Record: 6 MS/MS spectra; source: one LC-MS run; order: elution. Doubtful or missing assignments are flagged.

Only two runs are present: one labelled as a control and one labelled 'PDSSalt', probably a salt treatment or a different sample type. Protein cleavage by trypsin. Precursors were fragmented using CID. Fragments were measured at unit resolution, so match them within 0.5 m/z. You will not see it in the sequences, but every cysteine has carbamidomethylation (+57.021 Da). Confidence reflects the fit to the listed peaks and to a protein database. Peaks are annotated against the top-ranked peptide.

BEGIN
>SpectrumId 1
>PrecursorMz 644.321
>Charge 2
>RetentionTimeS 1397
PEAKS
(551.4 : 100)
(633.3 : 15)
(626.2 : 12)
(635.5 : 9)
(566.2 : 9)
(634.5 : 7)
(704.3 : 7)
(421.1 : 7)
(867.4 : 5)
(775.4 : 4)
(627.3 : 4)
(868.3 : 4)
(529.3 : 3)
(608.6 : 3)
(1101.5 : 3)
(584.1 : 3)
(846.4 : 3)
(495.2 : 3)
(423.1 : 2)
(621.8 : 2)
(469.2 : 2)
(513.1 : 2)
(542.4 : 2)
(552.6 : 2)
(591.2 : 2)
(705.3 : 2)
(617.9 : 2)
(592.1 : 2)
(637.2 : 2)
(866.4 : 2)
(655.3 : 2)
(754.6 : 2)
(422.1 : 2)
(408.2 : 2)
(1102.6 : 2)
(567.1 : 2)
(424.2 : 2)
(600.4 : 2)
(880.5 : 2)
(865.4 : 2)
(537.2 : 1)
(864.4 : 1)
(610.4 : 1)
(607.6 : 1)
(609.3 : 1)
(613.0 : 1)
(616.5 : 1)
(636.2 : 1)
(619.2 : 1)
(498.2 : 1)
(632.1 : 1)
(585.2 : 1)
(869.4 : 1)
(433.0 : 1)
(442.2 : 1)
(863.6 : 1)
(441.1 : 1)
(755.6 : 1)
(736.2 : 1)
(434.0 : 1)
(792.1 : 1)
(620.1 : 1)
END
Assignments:
633.3: y5
704.3: y6
775.4: y7
846.4: y8
1101.5: y11
551.4: y11²⁺
513.1: b6
584.1: b7
495.2: b6-H2O
566.2: b7-H2O
635.5: precursor-H2O²⁺
567.1: b7-H2O isotope
585.2: b7 isotope
634.5: y5 isotope
705.3: y6 isotope
1102.6: y11 isotope
Candidates:
1. SVPSAAAAPQCTK (near certain, 99%)
Mods: only the fixed ones; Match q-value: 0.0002; Precursor neutral mass: 1286.627 Da

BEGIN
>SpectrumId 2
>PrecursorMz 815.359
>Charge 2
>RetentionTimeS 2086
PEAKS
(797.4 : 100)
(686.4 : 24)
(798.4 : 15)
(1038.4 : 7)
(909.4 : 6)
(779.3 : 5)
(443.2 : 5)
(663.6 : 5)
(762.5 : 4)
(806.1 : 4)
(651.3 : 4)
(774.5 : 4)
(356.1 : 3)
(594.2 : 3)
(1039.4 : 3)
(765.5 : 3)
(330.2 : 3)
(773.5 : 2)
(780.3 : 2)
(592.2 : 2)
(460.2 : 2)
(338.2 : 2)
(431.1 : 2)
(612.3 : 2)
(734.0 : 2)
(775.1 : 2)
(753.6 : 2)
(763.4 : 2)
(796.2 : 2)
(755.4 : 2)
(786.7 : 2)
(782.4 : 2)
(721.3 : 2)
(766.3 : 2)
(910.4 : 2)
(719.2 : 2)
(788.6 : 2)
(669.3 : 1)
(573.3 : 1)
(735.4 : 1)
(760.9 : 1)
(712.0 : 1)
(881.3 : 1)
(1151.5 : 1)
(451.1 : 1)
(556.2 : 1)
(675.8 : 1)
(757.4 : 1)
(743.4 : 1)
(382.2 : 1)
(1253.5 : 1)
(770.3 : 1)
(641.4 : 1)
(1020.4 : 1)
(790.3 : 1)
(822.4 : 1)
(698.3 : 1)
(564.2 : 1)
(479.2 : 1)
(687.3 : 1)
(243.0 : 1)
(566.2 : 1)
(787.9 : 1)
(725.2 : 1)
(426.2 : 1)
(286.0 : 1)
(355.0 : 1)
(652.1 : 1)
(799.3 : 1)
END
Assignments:
909.4: y9
1038.4: y10
592.2: b5
1039.4: b10
910.4: y9 isotope
Candidates:
1. YAEDIESGSSDVETK (very likely, 90%)
Mods: none; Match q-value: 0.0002; Precursor neutral mass: 1628.703 Da

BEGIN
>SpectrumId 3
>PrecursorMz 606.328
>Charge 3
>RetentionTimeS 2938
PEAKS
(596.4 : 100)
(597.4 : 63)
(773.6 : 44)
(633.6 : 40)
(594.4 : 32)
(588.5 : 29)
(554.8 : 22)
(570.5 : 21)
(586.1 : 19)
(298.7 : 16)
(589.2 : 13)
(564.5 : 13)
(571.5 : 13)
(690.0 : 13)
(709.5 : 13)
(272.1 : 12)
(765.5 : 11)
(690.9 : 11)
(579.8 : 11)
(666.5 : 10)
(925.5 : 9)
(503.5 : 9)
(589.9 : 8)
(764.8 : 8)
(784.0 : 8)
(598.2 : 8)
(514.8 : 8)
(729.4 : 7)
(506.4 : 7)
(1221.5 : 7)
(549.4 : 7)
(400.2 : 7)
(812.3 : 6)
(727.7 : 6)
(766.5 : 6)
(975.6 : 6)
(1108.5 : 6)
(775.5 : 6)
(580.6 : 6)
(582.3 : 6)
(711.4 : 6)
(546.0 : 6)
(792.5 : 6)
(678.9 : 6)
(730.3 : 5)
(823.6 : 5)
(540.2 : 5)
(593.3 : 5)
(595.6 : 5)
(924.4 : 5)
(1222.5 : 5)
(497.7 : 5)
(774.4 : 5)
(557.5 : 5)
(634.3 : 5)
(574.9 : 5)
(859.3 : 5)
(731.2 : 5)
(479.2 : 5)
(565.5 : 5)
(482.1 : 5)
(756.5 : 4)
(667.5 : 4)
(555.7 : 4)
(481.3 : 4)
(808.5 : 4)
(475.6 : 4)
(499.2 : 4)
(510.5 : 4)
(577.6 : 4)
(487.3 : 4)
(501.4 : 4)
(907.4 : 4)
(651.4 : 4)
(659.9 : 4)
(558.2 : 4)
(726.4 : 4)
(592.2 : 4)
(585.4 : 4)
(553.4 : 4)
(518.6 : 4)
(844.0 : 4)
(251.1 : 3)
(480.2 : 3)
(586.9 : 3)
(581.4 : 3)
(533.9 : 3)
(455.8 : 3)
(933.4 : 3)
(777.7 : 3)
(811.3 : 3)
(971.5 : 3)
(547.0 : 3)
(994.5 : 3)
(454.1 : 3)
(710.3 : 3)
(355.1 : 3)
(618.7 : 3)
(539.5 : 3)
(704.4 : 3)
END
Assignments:
272.1: y2
400.2: y3
499.2: y4
596.4: y5
298.7: y5²⁺
709.5: y6
823.6: y7
784.0: y14²⁺
251.1: b2
792.5: b7
907.4: b8
994.5: b9
1108.5: b10
554.8: b10²⁺
773.6: b14²⁺
764.8: b14-H2O²⁺ or b14-NH3²⁺
710.3: y6 isotope
Candidates:
1. IHPLPYADSNLPVQPR (near certain, 99%)
Mods: none; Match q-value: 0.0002; Precursor neutral mass: 1815.962 Da

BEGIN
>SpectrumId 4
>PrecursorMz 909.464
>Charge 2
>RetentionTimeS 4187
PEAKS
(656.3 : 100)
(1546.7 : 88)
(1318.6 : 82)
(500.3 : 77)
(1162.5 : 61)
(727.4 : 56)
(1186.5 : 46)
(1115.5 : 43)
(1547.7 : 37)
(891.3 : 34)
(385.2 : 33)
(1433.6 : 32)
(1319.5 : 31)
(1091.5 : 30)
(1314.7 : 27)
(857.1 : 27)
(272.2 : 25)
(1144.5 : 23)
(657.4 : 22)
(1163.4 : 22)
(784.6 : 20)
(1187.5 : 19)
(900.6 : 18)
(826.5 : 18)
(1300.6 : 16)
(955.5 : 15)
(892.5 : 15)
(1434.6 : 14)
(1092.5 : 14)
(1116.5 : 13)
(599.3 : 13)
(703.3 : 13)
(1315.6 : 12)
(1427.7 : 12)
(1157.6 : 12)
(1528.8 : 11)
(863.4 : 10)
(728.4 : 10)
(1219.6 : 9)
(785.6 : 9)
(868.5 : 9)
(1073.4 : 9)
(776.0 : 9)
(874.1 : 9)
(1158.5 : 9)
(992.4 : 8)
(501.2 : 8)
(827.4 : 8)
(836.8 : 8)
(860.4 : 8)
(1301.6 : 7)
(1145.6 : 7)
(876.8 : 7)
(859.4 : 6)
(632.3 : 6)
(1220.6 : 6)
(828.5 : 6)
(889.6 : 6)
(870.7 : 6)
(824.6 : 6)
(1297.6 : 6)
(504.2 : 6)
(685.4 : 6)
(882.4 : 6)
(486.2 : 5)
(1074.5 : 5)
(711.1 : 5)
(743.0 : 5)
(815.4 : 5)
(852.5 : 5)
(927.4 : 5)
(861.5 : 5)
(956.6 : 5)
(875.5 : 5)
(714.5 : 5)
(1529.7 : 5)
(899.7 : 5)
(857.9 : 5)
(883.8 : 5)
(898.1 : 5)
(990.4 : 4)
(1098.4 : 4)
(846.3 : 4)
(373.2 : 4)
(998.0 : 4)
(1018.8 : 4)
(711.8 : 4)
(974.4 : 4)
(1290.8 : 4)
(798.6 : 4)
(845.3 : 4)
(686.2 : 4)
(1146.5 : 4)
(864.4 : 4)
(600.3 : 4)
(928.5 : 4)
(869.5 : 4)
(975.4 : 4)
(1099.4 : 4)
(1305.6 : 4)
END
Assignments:
272.2: y2
385.2: y3
500.3: y4
599.3: y5
656.3: y6
727.4: y7
826.5: y8
955.5: y9
1115.5: y10
1186.5: y11
1314.7: y12
1427.7: y13
714.5: y13²⁺
504.2: b5
632.3: b6
703.3: b7
863.4: b8
992.4: b9
1091.5: b10
1162.5: b11
1219.6: b12
1318.6: b13
1433.6: b14
1546.7: b15
1098.4: y10-NH3
1297.6: y12-NH3
373.2: b4-H2O
486.2: b5-H2O
685.4: b7-H2O
845.3: b8-H2O
846.3: b8-NH3
974.4: b9-H2O
1073.4: b10-H2O
1144.5: b11-H2O
1300.6: b13-H2O
1528.8: b15-H2O
900.6: precursor-H2O²⁺
501.2: y4 isotope
600.3: y5 isotope
657.4: y6 isotope
728.4: y7 isotope
827.4: y8 isotope
864.4: b8 isotope
956.6: y9 isotope
1092.5: b10 isotope
1099.4: y10-NH3 isotope
1116.5: y10 isotope
1163.4: b11 isotope
1187.5: y11 isotope
1220.6: b12 isotope
1315.6: y12 isotope
1319.5: b13 isotope
1434.6: b14 isotope
1547.7: b15 isotope
Candidates:
1. GFSVLQACEVAGVDIPR (near certain, 99%)
Mods: only the fixed ones; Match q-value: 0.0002; Precursor neutral mass: 1816.913 Da

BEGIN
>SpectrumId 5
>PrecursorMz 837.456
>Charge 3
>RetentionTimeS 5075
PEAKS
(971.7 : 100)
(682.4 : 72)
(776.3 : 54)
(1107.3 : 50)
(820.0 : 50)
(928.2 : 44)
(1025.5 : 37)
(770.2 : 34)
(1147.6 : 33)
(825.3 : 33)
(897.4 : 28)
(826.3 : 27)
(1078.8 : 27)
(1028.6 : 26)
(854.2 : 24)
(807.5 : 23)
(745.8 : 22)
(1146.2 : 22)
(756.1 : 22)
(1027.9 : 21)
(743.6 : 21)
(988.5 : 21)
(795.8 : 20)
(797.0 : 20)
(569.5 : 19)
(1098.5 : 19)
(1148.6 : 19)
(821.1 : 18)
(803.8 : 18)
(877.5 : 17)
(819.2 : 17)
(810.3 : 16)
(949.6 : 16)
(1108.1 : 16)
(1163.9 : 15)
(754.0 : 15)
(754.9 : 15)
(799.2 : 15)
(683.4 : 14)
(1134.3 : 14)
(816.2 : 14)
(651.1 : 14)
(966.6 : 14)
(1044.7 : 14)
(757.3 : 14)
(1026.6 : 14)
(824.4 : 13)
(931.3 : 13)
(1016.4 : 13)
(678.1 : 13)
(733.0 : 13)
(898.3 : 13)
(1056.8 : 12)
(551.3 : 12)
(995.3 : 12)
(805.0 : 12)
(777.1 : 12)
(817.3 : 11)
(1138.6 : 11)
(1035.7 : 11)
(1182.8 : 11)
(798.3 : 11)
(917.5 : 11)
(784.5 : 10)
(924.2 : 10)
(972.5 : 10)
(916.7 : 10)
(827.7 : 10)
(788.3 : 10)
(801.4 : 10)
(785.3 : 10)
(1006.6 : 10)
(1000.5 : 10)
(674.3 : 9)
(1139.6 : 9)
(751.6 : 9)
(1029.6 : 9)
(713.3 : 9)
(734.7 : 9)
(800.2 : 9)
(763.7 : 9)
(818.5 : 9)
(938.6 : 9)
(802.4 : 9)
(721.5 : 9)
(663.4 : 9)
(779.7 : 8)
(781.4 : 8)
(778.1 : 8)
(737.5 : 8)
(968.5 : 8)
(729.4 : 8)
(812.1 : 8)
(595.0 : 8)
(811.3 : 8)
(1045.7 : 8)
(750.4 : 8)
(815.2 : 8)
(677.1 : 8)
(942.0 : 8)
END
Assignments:
750.4: y6
897.4: y7
1025.5: y8
1138.6: y9
682.4: y11²⁺
756.1: y12²⁺
820.0: y13²⁺
877.5: y14²⁺
928.2: y15²⁺
971.7: y16²⁺
1078.8: y18²⁺
1107.3: y19²⁺
776.3: y20³⁺
569.5: b6
1000.5: b10
1147.6: b11
743.6: b14²⁺
807.5: b15²⁺
938.6: b17²⁺
1044.7: b19²⁺
1182.8: b21²⁺
898.3: y7 isotope
1026.6: y8 isotope
1139.6: y9 isotope
1148.6: b11 isotope
Candidates:
1. LAIGTLSTDKFPQIQFDLVFEK (near certain, 99%)
Mods: none; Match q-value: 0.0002; Precursor neutral mass: 2509.346 Da

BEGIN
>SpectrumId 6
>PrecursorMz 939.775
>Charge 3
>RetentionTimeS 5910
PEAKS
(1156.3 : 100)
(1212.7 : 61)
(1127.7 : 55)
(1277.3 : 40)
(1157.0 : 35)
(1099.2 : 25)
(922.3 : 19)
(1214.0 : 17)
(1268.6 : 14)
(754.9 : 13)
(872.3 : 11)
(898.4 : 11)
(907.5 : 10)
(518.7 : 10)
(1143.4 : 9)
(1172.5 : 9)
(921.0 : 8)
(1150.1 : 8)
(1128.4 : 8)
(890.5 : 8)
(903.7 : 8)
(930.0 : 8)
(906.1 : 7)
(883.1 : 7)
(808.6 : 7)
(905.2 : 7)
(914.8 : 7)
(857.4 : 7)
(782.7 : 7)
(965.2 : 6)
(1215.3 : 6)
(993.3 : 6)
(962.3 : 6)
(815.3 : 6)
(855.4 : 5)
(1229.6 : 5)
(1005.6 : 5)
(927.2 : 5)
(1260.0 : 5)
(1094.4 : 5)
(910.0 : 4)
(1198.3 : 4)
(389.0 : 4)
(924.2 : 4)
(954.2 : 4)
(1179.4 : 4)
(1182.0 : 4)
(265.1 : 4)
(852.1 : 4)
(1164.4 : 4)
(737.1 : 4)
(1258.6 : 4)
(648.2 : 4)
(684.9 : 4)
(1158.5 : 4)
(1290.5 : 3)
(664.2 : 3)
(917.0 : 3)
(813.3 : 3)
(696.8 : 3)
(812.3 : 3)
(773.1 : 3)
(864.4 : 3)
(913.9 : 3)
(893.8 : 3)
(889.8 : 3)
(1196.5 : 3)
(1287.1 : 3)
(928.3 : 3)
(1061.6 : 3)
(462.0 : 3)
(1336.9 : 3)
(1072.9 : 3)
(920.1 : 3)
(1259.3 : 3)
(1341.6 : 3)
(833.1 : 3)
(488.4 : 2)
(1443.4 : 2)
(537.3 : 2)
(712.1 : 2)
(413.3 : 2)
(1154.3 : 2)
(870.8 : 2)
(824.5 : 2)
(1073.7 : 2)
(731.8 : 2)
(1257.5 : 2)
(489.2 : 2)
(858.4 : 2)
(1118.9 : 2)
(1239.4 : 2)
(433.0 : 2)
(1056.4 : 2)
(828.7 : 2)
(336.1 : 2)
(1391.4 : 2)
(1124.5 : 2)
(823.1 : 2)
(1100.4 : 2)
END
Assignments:
812.3: y6
1143.4: y9
754.9: y12²⁺
1099.2: y18²⁺
1127.7: y19²⁺
1156.3: y20²⁺
1212.7: y21²⁺
1277.3: y22²⁺
265.1: b2
Candidates:
1. TYELGGPDIYTVHDLAEMM(ox)FETIR (likely, 65%)
2. TYELGGPDIYTVHDLAEM(ox)MFETIR (long shot, 30%)
Same sequence; the site is what is uncertain.
Precursor neutral mass: 2816.303 Da